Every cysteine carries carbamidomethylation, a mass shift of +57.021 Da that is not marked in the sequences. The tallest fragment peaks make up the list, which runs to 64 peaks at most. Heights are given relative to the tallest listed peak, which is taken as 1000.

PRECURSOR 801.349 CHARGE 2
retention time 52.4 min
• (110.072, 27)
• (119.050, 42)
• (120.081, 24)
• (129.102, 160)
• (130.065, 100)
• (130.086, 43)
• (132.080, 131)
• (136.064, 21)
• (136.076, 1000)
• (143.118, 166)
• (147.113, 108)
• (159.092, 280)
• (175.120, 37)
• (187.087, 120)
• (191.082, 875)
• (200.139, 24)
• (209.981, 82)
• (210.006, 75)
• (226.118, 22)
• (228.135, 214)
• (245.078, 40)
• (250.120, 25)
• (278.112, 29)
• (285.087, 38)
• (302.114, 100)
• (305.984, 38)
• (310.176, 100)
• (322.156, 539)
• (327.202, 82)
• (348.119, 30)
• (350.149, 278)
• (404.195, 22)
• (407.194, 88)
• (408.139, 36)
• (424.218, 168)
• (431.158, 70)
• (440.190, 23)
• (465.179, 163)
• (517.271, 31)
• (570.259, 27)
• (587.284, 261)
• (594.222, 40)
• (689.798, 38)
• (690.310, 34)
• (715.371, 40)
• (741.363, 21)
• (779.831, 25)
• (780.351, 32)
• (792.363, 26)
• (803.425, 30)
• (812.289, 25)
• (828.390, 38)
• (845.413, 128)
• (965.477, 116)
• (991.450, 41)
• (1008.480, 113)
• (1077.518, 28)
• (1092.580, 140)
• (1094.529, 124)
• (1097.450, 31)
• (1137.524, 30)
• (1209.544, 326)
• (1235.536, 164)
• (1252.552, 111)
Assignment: YWDEYSK[Carbamyl]YNYK (90%)
Mods: carbamylation on K7 | Chemical formula: C76H96N16O23 | Calculated mass: 1600.6834 Da | Intensity explained: 56% | Cleavages seen: 8 of 10 | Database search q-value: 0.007 | From protein: Uncharacterized protein (CD630_15810, Q186D6) | Residues: 103-113 | Observed mass: 1600.683 Da | Order taken from the database: Y1-W2, S6-K7
Annotated peaks: 136.076 = imm. Y; 322.156 = a2; 159.092 = imm. W; 350.149 = b2; 587.284 = y4; 424.218 = y3; 1235.536 = y9-NH3; 465.179 = b3; 129.102 = y1-H2O; 845.413 = y6; 1008.480 = y7; 1252.552 = y9; 147.113 = y1; 302.114 = internal-WD; 310.176 = y2; 407.194 = y3-NH3; 431.158 = internal-WDE; 130.086 = y1-NH3; 991.450 = y7-NH3; 594.222 = b4; 245.078 = internal-DE; 828.390 = y6-NH3; 408.139 = internal-DEY; 1137.524 = y8; 278.112 = internal-YN; 570.259 = y4-NH3; 250.120 = internal-YN-CO; 741.363 = y5-NH3

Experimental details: In terms of species, the sample is from Clostridioides difficile 630. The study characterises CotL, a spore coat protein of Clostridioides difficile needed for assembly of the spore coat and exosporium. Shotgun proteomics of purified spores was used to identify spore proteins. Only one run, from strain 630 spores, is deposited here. The protease here was trypsin. Run on Q Exactive HF, fragmented with HCD.